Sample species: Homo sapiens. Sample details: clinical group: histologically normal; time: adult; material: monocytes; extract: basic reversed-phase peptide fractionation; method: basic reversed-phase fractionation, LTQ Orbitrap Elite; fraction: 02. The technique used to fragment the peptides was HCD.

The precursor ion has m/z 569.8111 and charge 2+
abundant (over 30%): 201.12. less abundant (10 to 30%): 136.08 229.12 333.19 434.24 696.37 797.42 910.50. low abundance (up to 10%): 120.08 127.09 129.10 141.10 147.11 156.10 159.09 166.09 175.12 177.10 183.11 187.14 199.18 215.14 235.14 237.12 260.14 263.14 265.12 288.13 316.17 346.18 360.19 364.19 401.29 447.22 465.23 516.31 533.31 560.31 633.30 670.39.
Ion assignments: y1 147.11 | y2 333.19 | y3 434.24 | y4 533.31 | y5 696.37 | y6 797.42 | y7 910.50 | b2 229.12 | y1-18 129.10 | y2-17 316.17 | a2 201.12 | int(LT-28) 187.14 | int(LT) 215.14 | int(YV-28) 235.14 | int(TY-28) 237.12 | int(TW-28) 260.14 | int(YV) 263.14 | int(TY) 265.12 | int(TW) 288.13 | int(TYV-18) 346.18 | int(TYV) 364.19 | int(TYVT) 465.23 | Imm-Y 136.08 | Imm-W 159.09
Candidate: DILTYVTWK
Certainty: near certain, 99%
Could also be: none close
Modifications: none
Chemical formula: C55H83N11O15
Precursor mass error: +0.6 ppm
Share of listed intensity explained: 81%